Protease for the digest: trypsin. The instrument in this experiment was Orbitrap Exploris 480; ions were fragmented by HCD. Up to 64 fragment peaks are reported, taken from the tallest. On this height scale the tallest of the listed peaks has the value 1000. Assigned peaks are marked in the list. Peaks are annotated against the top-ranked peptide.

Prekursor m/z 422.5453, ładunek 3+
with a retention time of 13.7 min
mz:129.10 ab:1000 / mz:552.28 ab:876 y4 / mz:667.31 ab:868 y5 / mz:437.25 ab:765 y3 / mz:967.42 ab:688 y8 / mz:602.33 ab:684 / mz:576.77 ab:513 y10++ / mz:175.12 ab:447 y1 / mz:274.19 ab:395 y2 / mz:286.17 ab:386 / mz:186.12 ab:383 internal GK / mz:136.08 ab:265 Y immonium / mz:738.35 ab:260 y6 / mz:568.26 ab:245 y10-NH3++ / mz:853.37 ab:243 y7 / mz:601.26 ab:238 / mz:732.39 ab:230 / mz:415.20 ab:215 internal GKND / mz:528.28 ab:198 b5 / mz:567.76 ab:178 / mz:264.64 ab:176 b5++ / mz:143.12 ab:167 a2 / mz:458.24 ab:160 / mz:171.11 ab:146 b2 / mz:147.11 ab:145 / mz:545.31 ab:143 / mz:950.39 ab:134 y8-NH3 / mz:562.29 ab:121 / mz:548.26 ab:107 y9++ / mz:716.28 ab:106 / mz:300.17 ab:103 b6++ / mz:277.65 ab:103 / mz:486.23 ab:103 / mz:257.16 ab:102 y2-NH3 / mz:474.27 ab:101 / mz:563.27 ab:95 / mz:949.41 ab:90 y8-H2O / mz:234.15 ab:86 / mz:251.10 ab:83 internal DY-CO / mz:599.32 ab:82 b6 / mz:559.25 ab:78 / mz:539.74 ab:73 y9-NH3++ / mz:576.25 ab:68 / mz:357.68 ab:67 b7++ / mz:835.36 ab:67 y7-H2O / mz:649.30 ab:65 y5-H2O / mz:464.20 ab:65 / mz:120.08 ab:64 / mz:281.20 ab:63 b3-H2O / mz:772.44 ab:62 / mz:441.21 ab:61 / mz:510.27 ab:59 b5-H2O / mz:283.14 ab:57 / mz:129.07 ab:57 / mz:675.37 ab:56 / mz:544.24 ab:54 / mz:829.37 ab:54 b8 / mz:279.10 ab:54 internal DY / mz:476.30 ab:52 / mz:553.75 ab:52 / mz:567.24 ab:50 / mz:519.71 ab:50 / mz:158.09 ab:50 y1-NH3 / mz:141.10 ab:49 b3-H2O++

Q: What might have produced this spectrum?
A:
1. LGKNDADDYVR (99%)